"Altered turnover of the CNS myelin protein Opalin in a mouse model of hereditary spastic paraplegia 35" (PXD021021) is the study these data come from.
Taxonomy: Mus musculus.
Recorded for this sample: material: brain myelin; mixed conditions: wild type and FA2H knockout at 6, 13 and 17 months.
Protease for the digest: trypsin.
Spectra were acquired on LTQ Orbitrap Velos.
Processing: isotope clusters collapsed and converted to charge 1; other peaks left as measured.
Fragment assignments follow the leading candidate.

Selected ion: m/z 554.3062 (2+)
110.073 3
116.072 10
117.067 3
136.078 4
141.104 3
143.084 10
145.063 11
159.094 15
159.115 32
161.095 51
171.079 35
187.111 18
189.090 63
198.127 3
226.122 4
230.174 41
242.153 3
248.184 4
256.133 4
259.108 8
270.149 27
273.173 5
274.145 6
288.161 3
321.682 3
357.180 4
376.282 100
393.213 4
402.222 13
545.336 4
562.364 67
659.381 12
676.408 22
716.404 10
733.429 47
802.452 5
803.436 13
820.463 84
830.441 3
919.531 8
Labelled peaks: 376.28 y1, 562.36 y2, 676.41 y3, 733.43 y4, 820.46 y5, 919.53 y6, 189.09 b2, 288.16 b3, 545.34 y2-NH3, 659.38 y3-NH3, 716.40 y4-NH3, 802.45 y5-H2O, 803.44 y5-NH3, 402.22 y5-NH3²⁺, 171.08 b2-H2O, 270.15 b3-H2O, 357.18 b4-H2O, 161.10 a2, 117.07 internal SG-CO, 145.06 internal SG, 159.12 internal SV-CO, 187.11 internal SV, 256.13 internal SVS-H2O, 259.11 internal SGN, 274.15 internal SVS, 159.09 imm W, 230.17 whole tag
First choice: TSVSGNWK[+229.1629], very high, 99%
Modifications: a TMT 6/10/11-plex tag on K8 | Formula: C46[13C]4H79N12[15N]O15 | Mass error: +5.0 ppm | Cleavages seen: 6 of 7 | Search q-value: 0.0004 | Species: Mus musculus | Residues the ladder does not order: T1-S2